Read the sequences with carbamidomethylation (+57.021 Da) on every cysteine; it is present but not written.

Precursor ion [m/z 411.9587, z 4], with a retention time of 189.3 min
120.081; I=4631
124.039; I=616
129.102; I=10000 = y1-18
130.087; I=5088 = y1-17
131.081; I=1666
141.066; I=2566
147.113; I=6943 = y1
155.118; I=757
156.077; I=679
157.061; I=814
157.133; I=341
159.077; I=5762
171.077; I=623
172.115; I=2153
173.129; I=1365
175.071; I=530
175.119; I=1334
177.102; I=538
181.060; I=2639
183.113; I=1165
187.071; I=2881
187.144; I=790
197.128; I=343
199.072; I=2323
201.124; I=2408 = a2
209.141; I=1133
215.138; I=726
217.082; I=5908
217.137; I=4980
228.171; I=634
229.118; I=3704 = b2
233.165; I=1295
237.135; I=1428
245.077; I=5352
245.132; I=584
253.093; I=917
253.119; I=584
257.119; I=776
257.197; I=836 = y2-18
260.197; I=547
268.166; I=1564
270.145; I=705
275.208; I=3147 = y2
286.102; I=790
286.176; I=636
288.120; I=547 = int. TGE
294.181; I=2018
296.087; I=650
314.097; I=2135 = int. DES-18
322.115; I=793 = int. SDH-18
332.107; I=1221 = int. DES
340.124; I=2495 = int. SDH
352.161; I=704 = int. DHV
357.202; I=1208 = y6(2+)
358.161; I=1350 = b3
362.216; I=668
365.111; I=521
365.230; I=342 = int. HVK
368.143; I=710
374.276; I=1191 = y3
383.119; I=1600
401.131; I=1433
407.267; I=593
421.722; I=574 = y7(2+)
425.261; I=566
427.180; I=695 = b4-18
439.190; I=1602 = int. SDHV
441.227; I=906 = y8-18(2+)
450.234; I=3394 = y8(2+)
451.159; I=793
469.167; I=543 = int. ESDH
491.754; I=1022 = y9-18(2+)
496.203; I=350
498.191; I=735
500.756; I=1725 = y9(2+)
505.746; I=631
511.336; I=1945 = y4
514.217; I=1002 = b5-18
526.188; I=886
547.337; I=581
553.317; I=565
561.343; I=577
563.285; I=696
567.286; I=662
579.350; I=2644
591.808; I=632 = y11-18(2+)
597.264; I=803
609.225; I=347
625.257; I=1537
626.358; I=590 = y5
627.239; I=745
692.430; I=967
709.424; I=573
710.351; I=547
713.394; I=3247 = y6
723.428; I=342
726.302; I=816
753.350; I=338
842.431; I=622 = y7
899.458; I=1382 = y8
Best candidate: IDESSLTGESDHVKK
Estimated confidence: very strong
Modifications: none; Formula: C68H113N19O28; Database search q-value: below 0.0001; Observed mass: 1643.806 Da

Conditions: Sample source (organism): Felis catus. Conditions of this sample: material: brain tissue; health: healthy. Digestion: trypsin. The mass spectrometer used was Q Exactive HF, with HCD as the fragmentation method.